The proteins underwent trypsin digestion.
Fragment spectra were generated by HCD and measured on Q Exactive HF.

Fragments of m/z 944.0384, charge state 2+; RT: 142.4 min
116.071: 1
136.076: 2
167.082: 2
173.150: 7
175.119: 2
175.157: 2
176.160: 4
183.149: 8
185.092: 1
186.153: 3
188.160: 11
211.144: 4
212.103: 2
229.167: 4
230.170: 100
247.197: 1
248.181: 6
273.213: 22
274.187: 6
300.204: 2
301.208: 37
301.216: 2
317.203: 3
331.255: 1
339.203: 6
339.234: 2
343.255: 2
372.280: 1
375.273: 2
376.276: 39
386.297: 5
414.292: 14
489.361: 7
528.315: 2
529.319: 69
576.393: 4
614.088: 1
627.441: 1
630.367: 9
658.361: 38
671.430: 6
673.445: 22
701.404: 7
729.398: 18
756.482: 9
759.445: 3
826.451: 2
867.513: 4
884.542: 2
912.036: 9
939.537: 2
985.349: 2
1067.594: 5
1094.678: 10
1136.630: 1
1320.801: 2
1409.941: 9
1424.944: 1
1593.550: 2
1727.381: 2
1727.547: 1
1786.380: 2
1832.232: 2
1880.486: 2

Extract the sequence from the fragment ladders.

Charge 2+ and m/z 944.0384 put the neutral mass of the precursor at 1886.062 Da.

y-ion series, C-terminus onward, starting at 19.018 (water plus a proton):
y1 376.276: +357.258 = K(+229.16)
y2 489.361: +113.085 = L/I
y3 576.393: +87.032 = S
y4 673.445: +97.052 = P
Remainder from the last y ion to MH+: 1213.62 = residues left unassigned

b series (read from the N-terminus; start 1.007, a proton):
b1 301.208: +300.201 = A with the terminal +229.16
b2 414.292: +113.084 = L/I
b3 529.319: +115.027 = D
b4 658.361: +129.042 = E
b5 729.398: +71.037 = A
b6 826.451: +97.053 = P
b7 939.537: +113.086 = L/I
b8 1067.594: +128.057 = Q

Given the precursor mass, the b ion at 1067.594 and the y ion at 673.445 break bonds that are 147.04 apart: M(+15.99)

Peptide matched to the spectrum: (+229.16)-ALDEAPIQM(+15.99)PSIK(+229.16), computed mass 1886.059 Da. The masses do not tell L from I, so that choice is not read from the ladders.

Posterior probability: 0.99
Matched peaks:
167.08	internal-PS-H2O
183.15	internal-PI-CO
185.09	internal-PS
211.14	internal-PI
230.17	tag ion
273.21	a1
301.21	b1
339.20	internal-PIQ
376.28	y1
386.30	a2
414.29	b2
489.36	y2
529.32	b3
576.39	y3
630.37	a4
658.36	b4
673.45	y4
701.40	a5
729.40	b5
756.48	y5-CH4SO
826.45	b6
884.54	y6-CH4SO
912.04	precursor-CH4SO^2
939.54	b7
1067.59	b8
1094.68	y8-CH4SO